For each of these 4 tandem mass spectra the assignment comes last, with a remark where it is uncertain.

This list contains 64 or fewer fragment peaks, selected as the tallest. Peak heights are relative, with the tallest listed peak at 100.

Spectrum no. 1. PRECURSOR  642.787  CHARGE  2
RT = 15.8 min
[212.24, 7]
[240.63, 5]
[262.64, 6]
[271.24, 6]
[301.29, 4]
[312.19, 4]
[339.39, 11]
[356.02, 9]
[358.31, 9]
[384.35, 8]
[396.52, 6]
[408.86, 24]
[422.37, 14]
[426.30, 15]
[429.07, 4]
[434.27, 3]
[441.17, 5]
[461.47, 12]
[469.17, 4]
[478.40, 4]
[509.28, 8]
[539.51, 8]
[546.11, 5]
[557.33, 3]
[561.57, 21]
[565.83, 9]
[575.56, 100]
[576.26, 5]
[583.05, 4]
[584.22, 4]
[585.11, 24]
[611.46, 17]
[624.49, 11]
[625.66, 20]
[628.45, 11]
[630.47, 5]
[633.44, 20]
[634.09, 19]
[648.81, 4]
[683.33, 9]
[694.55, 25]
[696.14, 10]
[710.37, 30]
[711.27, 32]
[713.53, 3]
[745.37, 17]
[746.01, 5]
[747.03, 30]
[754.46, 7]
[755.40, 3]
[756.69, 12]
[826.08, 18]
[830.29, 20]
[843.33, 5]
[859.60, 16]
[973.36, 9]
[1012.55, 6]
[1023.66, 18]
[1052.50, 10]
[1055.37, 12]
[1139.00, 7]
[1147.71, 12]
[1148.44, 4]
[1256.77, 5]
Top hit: HC[+71.0371]NNGIPEDSK (0.90)
Protein match: Protein Niban 2 (NIBAN2, Q96TA1)
Location: 193-203
Peak annotations: 478.40 (y4), 575.56 (y5), 745.37 (y7), 859.60 (y8), 973.36 (y9), 1147.71 (y10), 312.19 (b2), 426.30 (b3), 710.37 (b6), 356.02 (b6++), 461.47 (y4-NH3), 557.33 (y5-H2O), 634.09 (precursor-H2O++)

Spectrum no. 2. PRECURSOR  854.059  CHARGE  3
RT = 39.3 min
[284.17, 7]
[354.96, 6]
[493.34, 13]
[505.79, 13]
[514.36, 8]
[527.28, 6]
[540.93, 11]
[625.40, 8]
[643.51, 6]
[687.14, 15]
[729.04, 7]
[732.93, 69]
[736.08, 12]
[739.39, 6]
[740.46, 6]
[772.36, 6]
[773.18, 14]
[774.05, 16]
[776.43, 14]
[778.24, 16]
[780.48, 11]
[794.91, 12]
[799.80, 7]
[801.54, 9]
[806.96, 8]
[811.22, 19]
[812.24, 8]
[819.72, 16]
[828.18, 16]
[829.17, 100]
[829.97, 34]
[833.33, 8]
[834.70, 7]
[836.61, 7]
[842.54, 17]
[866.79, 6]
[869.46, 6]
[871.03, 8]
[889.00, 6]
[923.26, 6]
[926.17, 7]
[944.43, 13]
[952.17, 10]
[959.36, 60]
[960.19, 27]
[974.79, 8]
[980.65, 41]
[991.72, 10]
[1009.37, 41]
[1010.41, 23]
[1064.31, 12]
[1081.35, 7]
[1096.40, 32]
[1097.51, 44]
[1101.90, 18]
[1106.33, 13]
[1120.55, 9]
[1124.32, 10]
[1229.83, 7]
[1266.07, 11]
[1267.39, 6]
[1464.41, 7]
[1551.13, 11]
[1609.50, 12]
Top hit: GTEAGQVGEPGIPTGEAGPSC[+71.0371]SSASDK (0.90)
Protein match: Protein phosphatase 1G (PPM1G, O15355)
Location: 221-247
Peak annotations: 952.17 (y9), 1009.37 (y10), 540.93 (y11++), 1464.41 (y15), 732.93 (y15++), 866.79 (y18++), 959.36 (y20++), 1101.90 (y23++), 829.17 (b9), 926.17 (b10), 1096.40 (b12), 776.43 (b17++), 1106.33 (b24++), 780.48 (y16-H2O++), 811.22 (b9-H2O), 974.79 (b21-H2O++), 1097.51 (b24-H2O++), 812.24 (b9-H2O isotope), 829.97 (b9 isotope), 1010.41 (y10 isotope)

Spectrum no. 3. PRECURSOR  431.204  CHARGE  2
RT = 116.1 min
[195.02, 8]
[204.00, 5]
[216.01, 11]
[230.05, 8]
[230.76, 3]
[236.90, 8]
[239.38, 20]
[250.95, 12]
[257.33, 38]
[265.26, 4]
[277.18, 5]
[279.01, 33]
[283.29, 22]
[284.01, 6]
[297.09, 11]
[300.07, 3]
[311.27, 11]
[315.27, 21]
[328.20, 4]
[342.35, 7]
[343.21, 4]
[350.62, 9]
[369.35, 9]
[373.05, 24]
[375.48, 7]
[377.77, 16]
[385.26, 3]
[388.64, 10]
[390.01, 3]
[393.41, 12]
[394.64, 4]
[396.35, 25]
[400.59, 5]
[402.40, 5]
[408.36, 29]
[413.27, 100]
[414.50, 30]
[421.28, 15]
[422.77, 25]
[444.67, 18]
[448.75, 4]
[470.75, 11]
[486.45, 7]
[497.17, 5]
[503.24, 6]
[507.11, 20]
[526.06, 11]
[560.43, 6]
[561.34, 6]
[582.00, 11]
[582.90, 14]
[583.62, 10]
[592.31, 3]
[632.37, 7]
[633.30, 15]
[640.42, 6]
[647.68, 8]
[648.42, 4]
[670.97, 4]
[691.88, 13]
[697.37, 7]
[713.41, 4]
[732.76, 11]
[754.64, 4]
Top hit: unknown

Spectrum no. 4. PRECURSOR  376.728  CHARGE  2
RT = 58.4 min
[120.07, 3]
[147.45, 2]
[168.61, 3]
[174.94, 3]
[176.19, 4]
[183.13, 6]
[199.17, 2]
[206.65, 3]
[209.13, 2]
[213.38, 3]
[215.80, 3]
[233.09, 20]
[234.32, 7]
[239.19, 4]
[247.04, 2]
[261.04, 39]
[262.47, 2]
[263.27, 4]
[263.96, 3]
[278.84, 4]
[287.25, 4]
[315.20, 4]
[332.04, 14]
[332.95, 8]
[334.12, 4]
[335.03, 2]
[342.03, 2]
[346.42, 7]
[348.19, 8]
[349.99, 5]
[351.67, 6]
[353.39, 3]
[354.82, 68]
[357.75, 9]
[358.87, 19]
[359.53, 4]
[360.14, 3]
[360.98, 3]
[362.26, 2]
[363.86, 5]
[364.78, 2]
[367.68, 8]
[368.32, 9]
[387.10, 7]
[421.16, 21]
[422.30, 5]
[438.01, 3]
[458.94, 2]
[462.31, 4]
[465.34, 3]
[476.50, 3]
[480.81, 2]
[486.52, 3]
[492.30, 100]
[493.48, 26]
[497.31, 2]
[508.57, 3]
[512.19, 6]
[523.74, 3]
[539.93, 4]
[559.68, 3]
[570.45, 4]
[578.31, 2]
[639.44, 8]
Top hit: not identified

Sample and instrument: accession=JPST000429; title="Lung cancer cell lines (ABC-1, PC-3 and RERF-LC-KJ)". Sample from Homo sapiens. Digested with trypsin. These are CID spectra acquired on LTQ Orbitrap. The fragment scans are low resolution (about ±0.5 m/z).